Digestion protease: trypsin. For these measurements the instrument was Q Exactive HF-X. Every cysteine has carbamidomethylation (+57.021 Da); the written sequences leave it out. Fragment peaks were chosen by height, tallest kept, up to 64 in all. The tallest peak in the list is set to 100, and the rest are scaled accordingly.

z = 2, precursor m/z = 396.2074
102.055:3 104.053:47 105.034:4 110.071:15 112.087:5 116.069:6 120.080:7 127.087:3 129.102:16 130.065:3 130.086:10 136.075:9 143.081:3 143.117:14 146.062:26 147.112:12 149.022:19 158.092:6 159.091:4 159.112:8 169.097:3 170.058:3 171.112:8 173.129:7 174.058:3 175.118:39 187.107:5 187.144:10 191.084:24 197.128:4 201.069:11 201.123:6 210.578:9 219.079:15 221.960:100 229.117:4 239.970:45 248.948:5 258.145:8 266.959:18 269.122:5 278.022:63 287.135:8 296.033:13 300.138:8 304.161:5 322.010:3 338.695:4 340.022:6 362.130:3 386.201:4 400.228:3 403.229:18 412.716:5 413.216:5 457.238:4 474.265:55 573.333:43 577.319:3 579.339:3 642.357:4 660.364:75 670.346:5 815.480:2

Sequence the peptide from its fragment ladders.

The precursor sits at m/z 396.2074 with charge 2+, so the neutral mass is 790.400 Da.

The y series is read from the C-terminus and starts from water plus a proton (19.018):
y1 175.118: +156.100 = R
y2 304.161: +129.043 = E
y3 403.229: +99.068 = V
y4 474.265: +71.036 = A
y5 573.333: +99.068 = V
y6 660.364: +87.031 = S
Mass difference, last y ion to MH+: 131.04 = M

The peptide MSVAVER is the match, with a theoretical mass of 790.401 Da.

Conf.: firm
Peak annotations: {"660.36": "y(6)", "474.27": "y(4)", "104.05": "imm M", "573.33": "y(5)", "175.12": "y(1)", "191.08": "a(2)", "403.23": "y(3)", "219.08": "b(2)", "143.12": "int VA-CO", "201.07": "b(2)-H2O", "159.11": "int SV-CO", "258.15": "int SVA", "300.14": "b(3)-H2O", "287.14": "y(2)-NH3", "171.11": "int VA", "158.09": "y(1)-NH3", "201.12": "int VE-CO", "187.11": "int SV", "304.16": "y(2)", "112.09": "imm R-NH3", "229.12": "int VE", "457.24": "y(4)-NH3", "386.20": "y(3)-NH3", "642.36": "y(6)-H2O", "102.06": "imm E", "169.10": "int SV-H2O"}